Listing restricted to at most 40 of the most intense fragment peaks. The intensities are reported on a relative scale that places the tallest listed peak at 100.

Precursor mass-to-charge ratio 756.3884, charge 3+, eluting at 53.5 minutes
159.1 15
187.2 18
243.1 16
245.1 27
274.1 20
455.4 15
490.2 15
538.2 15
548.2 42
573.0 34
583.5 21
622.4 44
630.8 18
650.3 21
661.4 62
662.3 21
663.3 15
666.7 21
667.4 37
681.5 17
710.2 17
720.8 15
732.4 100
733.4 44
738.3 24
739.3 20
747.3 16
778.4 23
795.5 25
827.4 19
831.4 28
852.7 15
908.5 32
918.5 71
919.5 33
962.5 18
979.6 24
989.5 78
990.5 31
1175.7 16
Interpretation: LANE[Dehydrated]AGEQIALSVASVALNDDGK 55% / LANEAGE[Dehydrated]QIALSVASVALNDDGK 30%
Source protein: SLH domain-containing protein (Ccel_3398, B8I1Q1) | Location: 800-822
Peak identities (first sequence): 187.2 = y2-NH3, 538.2 = b6, 548.2 = y5, 630.8 = b13-H2O++, 650.3 = b7-NH3, 661.4 = y6, 662.3 = y6 M+1, 666.7 = b14-H2O++, 667.4 = b7, 710.2 = b15-H2O++, 732.4 = y7, 733.4 = y7 M+1, 778.4 = b8-NH3, 795.5 = b8, 831.4 = y8, 908.5 = b9, 918.5 = y9, 919.5 = y9 M+1, 962.5 = b10-NH3, 979.6 = b10, 989.5 = y10, 990.5 = y10 M+1, 1175.7 = y12

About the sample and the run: The sample: organism: Ruminiclostridium cellulolyticum + Desulfovibrio vulgaris + Methanospirillum hungatei + Methanosaeta concilii; strain: H10 + Hildenborough + JF-1 + GP6; material: cells (quad-culture cell pellet); medium: modified VM medium with 10 g/L cellulose. The sample was digested using trypsin. Measured on LTQ Orbitrap Elite (HCD). Fragments were measured at unit resolution, so match them within 0.5 m/z.